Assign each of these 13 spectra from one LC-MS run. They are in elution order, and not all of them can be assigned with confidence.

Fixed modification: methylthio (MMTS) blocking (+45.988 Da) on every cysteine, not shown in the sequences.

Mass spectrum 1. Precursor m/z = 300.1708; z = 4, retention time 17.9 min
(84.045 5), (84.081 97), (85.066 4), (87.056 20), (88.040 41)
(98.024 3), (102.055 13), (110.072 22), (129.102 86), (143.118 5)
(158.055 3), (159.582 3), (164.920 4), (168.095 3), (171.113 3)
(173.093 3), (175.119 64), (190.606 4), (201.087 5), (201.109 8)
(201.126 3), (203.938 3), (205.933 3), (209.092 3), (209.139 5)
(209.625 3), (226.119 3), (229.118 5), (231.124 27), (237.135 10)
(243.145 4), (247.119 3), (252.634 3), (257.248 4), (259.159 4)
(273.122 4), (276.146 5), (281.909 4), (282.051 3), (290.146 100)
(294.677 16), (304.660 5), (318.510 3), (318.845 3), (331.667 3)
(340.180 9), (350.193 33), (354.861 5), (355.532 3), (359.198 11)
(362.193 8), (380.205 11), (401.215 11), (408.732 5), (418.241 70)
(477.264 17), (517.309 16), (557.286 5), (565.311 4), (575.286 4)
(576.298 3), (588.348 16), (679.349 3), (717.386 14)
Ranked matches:
1) NKHVEAVKDR via the M+2 peak, almost certain
Bonds covered: 8 of 9 | Protein: ATP synthase subunit 4, mitochondrial (ATP4, P05626)
Assigned peaks:
- E-18 immonium, 84.045
- K-17 immonium, 84.081
- a1, 87.056
- D immonium, 88.040
- E immonium, 102.055
- H immonium, 110.072
- int(AV-28), 143.118
- int(AV), 171.113
- int(EA-28), 173.093
- y1, 175.119
- b3^2, 190.606
- int(EA), 201.087
- y3-17^2, 201.109
- int(HV-28), 209.139
- y3^2, 209.625
- b2-17, 226.119
- int(VE), 229.118
- int(HV), 237.135
- b2, 243.145
- y4^2, 259.159
- y2-17, 273.122
- y2, 290.146
- y5^2, 294.677
- b5^2, 304.660
- y8^3, 318.510
- y8^3 13C, 318.845
- b6-17^2, 331.667
- b6^2, 340.180
- y6-18^2, 350.193
- y6^2, 359.198
- b3-18, 362.193
- b3, 380.205
- y3-17, 401.215
- y7^2, 408.732
- y3, 418.241
- y8^2, 477.264
- y4, 517.309
- y5, 588.348
- b6, 679.349
- y6, 717.386

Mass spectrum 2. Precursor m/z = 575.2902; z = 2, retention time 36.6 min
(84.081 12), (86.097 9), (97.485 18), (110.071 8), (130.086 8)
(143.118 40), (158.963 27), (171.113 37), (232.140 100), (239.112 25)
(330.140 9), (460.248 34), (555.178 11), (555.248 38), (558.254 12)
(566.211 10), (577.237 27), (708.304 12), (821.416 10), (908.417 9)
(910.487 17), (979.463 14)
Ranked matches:
1) AVASINSTN[Deamidated]GSK, more likely than not
2) AVASIN[Deamidated]STNGSK, less likely
The peaks do not settle the modification site.
Protein: Fatty aldehyde dehydrogenase HFD1 (HFD1, Q04458)
Assigned peaks for the first candidate:
- K-17 immonium, 84.081
- L/I immonium, 86.097
- y1-17, 130.086
- a2, 143.118
- b2, 171.113
- y6-17, 577.237
- y7, 708.304
- y8, 821.416
- y9, 908.417
- y10, 979.463

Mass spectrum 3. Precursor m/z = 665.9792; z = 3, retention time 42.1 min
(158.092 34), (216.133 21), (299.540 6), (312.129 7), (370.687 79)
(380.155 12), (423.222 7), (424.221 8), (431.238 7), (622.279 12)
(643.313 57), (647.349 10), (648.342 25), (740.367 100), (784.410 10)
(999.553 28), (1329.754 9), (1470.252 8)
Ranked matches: unknown

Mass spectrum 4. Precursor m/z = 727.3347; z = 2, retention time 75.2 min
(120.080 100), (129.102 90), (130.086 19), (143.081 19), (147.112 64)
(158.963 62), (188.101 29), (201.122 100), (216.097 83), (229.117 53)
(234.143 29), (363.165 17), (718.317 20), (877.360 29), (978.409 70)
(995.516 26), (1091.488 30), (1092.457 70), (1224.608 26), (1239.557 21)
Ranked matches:
1) NTFLTSQYDQSK + a sodium ion in place of a proton (+21.982 Da) (site open), highly likely
Protein: Transcriptional activator of sulfur metabolism MET4 (MET4, P32389)
Assigned peaks:
- F immonium, 120.080
- y1-18, 129.102
- y1-17, 130.086
- y1, 147.112
- a2, 188.101
- b2, 216.097
- y2, 234.143
- b3, 363.165
- prec-18^2, 718.317
- y7, 877.360
- y8, 978.409
- y9, 1091.488
- b9, 1092.457

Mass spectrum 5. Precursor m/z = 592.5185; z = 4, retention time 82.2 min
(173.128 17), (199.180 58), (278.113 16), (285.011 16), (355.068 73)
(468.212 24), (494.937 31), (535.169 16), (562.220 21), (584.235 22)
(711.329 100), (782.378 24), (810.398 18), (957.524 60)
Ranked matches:
1) SDKHLEPHTCYQAVYENASK via the M+1 peak, about even
Assigned peaks:
- b4, 468.212
- y6, 711.329
- y7, 810.398

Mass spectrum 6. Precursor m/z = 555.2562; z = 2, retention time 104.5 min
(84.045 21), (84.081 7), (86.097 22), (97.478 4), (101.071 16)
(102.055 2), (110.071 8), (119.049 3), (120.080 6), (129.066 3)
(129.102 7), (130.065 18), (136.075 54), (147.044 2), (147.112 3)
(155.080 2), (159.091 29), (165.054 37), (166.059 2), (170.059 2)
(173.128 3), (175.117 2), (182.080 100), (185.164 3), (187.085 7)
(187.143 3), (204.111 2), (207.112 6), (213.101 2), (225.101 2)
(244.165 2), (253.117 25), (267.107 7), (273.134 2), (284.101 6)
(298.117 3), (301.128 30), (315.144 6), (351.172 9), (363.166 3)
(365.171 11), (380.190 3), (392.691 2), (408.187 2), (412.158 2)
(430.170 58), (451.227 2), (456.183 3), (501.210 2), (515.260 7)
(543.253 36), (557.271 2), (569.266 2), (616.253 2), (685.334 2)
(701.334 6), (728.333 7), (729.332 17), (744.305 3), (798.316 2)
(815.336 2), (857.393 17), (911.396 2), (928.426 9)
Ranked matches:
1) YHEIWQAY, almost certain
Bonds covered: 6 of 7 | Protein: Ribonucleoside-diphosphate reductase small chain 1 (RNR2, P09938)
Assigned peaks:
- E-18 immonium, 84.045
- L/I immonium, 86.097
- Q immonium, 101.071
- E immonium, 102.055
- H immonium, 110.071
- Y immonium, 136.075
- W immonium, 159.091
- y1, 182.080
- y2, 253.117
- int(HE), 267.107
- a2, 273.134
- b2, 301.128
- int(WQ), 315.144
- y3-18, 363.166
- b5^2, 365.171
- int(HEI), 380.190
- b3-18, 412.158
- b3, 430.170
- a4, 515.260
- b4, 543.253
- int(EIWQ), 557.271
- a5, 701.334
- b5, 729.332
- b6, 857.393
- b7-17, 911.396
- b7, 928.426

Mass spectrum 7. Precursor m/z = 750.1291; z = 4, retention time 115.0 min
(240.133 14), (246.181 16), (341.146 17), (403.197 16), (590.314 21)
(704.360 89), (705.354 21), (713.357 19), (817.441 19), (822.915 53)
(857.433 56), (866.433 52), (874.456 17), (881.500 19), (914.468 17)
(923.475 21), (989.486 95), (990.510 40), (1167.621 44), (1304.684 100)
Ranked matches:
1) ALEENRDLILHPQDSIYN[Deamidated]GLNTNEVK via the M+1 peak, highly likely
Bonds covered: 11 of 25 | Protein: Cytokinesis protein 3 (CYK3, Q07533)
Assigned peaks:
- y2, 246.181
- int(PQD), 341.146
- y5, 590.314
- y6, 704.360
- b6, 713.357
- y7, 817.441
- b14^2, 822.915
- y8-17, 857.433
- b15^2, 866.433
- y8, 874.456
- b16-17^2, 914.468
- b8-18, 923.475
- y9, 989.486
- b10, 1167.621
- b11, 1304.684

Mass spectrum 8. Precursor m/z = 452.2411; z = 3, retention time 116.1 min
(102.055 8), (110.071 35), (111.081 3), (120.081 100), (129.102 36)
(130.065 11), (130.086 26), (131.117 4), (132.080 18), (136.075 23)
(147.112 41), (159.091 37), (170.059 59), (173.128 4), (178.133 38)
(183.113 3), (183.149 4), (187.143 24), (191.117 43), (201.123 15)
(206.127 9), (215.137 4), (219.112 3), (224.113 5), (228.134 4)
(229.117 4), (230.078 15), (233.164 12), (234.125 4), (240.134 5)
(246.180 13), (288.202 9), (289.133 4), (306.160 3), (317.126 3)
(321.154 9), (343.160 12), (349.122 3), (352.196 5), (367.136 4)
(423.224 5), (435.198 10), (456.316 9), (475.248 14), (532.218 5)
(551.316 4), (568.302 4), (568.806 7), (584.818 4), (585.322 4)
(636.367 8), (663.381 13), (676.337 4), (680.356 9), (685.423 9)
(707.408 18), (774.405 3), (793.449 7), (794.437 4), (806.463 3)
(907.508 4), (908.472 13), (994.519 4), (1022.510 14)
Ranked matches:
1) AFLNDIEKFEK via the M+1 peak, almost certain
Bonds covered: 8 of 10 | Protein: Sporulation protein RMD1 (RMD1, Q03441)
Assigned peaks:
- E immonium, 102.055
- F immonium, 120.081
- y1-18, 129.102
- y1-17, 130.086
- y1, 147.112
- a2, 191.117
- b2, 219.112
- int(LND), 343.160
- y3, 423.224
- y4, 551.316
- y9^2, 568.302
- y9^2 13C, 568.806
- y5, 680.356
- y6, 793.449
- y7, 908.472
- y8, 1022.510

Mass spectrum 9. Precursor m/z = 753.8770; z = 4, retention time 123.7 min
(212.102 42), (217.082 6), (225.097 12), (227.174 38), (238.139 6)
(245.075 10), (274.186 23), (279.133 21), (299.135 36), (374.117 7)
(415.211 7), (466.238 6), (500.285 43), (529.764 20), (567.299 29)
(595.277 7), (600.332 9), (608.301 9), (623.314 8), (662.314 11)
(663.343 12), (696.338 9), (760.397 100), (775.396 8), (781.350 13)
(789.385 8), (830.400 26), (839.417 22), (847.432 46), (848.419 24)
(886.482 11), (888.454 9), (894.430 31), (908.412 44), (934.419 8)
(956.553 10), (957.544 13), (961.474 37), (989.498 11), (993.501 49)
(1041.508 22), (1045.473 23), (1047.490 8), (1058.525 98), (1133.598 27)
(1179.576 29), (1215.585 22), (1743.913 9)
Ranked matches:
1) HSIQEEGLVWKGDPTYLPNSPYPEVR via the M+1 peak, almost certain
Bonds covered: 15 of 25 | Protein: Oligopeptide transporter 1 (OPT1, P40897)
Assigned peaks:
- int(PN), 212.102
- b2, 225.097
- y2, 274.186
- int(PNS), 299.135
- y7-18^2, 415.211
- b4, 466.238
- y4, 500.285
- y9^2, 529.764
- b5, 595.277
- y5, 663.343
- y6, 760.397
- b7, 781.350
- y7-17, 830.400
- b15^2, 839.417
- y7, 847.432
- b8, 894.430
- y8, 961.474
- b9, 993.501
- y9-17, 1041.508
- y9, 1058.525
- b10, 1179.576

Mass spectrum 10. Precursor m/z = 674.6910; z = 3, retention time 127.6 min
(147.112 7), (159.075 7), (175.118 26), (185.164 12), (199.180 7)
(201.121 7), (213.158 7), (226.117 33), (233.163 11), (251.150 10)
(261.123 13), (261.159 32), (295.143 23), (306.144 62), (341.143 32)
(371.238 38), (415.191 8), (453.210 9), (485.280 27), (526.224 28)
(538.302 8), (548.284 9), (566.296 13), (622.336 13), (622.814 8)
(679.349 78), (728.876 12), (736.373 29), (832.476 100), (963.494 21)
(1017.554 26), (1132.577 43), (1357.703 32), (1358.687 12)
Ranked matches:
1) TGFFLVPQN[Deamidated]GQPLHNPVR, almost certain
Bonds covered: 12 of 17 | Protein: Protein SAN1 (SAN1, P22470)
Assigned peaks:
- b2, 159.075
- y1, 175.118
- int(LV-28), 185.164
- int(LV), 213.158
- int(PQ), 226.117
- int(FL-28), 233.163
- int(LH), 251.150
- int(FL), 261.159
- int(FF), 295.143
- b3, 306.144
- int(PQN[Deamidated]), 341.143
- y3, 371.238
- b4, 453.210
- y4, 485.280
- int(PQN[Deamidated]GQ), 526.224
- a5, 538.302
- b5-18, 548.284
- b5, 566.296
- y5, 622.336
- y12^2, 679.349
- y13^2, 728.876
- y7, 832.476
- y9, 1017.554
- y10, 1132.577
- y12, 1357.703

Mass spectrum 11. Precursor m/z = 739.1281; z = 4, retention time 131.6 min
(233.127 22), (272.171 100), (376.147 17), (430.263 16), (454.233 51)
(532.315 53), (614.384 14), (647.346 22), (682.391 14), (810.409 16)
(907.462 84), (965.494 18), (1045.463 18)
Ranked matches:
1) VIAEKDVFTWNHLDYTIPYDGATRK via the M+1 peak, about even
Assigned peaks:
- int(PYD), 376.147
- y8^2, 454.233
- y5, 532.315
- y6, 647.346
- y7, 810.409
- y8, 907.462

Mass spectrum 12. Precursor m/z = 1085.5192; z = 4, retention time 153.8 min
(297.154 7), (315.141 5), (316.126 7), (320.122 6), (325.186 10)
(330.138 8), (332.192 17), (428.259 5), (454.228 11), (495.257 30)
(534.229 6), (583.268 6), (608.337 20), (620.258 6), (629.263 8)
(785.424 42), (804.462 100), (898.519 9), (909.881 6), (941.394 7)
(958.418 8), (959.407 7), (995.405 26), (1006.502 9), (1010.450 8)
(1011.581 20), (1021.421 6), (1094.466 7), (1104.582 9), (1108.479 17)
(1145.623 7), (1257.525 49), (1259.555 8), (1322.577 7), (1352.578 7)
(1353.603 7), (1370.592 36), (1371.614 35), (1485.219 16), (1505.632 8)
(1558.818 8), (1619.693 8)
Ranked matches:
1) VYSKDDTEGFDIPLNEENFNPMSHNGQLNNIPVIYANK via the M+2 peak, less likely
2) VYSKDDTEGFDIPLNEENFNPMSHN[Deamidated]GQLNNIPVIYANK via the M+1 peak, less likely
Deamidation and a 13C precursor both add about 1 Da.
Assigned peaks for the first candidate:
- b5^2, 297.154
- int(GFD), 320.122
- int(PLN), 325.186
- y3, 332.192
- int(PLNE), 454.228
- y4, 495.257
- int(PLNEE), 583.268
- y5, 608.337
- b11-18^2, 620.258
- b11^2, 629.263
- y7, 804.462
- y10, 1145.623
- b11, 1257.525
- b12-18, 1352.578
- b12-17, 1353.603
- b12, 1370.592

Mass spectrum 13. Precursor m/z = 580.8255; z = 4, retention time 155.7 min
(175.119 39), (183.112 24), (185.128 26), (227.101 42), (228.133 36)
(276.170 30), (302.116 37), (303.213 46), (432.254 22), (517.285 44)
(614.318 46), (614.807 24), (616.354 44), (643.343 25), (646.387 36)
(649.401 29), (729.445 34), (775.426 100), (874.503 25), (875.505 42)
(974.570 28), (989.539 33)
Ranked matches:
1) FKLIFPEVVQENVETLEKR via the M+2 peak, highly likely
Bonds covered: 10 of 18 | Protein: Ubiquitin-conjugating enzyme E2 6 (UBC6, P33296)
Assigned peaks:
- y1, 175.119
- int(PE), 227.101
- int(VQ), 228.133
- b2, 276.170
- y2, 303.213
- y3, 432.254
- y10-18^2, 614.318
- y10-17^2, 614.807
- y5, 646.387
- b5, 649.401
- y6, 775.426
- y7, 874.503
- b7, 875.505
- b8, 974.570

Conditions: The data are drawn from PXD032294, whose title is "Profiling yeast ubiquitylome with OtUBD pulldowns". Derived from Saccharomyces cerevisiae. Recorded for this sample: material: whole cell lysate, affinity pulldown eluate; medium: YPD; time: mid-exponential phase. The peptides come from proteins digested with trypsin. Acquisition was done on Q Exactive.